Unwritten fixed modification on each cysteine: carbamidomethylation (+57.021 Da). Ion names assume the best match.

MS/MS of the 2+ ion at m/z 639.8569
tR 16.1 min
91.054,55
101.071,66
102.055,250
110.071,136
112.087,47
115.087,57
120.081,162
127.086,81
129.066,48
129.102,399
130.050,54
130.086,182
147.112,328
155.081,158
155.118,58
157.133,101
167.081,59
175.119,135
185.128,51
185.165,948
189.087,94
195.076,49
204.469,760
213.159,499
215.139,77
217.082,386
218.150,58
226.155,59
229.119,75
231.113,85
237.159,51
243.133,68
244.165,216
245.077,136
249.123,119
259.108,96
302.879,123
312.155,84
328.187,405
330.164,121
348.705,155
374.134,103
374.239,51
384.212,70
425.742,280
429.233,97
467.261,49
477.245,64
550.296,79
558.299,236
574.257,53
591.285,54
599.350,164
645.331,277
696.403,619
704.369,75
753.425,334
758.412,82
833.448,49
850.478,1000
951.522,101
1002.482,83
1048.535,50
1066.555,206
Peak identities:
y1 147.112
y3 374.239
y5 599.350
y6 696.403
y6^2+ 348.705
y7 753.425
y8 850.478
y8^2+ 425.742
y9 951.522
y10 1066.555
b2 213.159
b3 328.187
b4 429.233
y1-18 129.102
y1-17 130.086
y8-17 833.448
y9-18^2+ 467.261
y10-18 1048.535
b10-17 1002.482
a2 185.165
int. PG-28 127.086
int. PG 155.081
int. DT-28 189.087
int. DT 217.082
int. LD 229.119
int. LDT-18 312.155
int. LDT 330.164
int. PGPPQ 477.245
int. PPQNL 550.296
int. PGPPQN 591.285
immonium Q 101.071
Putative peptide: VLDTPGPPQNLK (confidence 0.99)
Modifications: none
Molecular formula: C57H95N15O18
Theoretical neutral mass: 1277.6980 Da
Explained intensity: 64%
Backbone bonds with an ion: 8 of 11
Protein match: Titin (Ttn, A2ASS6)
Residues: 23737-23748
Protein's organism: Mus musculus
Order not shown by the fragments: V1-L2, P8-Q9, N10-L11

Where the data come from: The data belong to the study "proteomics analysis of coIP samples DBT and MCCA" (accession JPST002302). Source species: Mus musculus. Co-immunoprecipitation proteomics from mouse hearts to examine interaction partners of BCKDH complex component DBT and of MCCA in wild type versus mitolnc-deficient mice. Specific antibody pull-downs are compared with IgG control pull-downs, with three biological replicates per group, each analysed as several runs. Protease: trypsin. Which instrument and fragmentation? Q Exactive and HCD.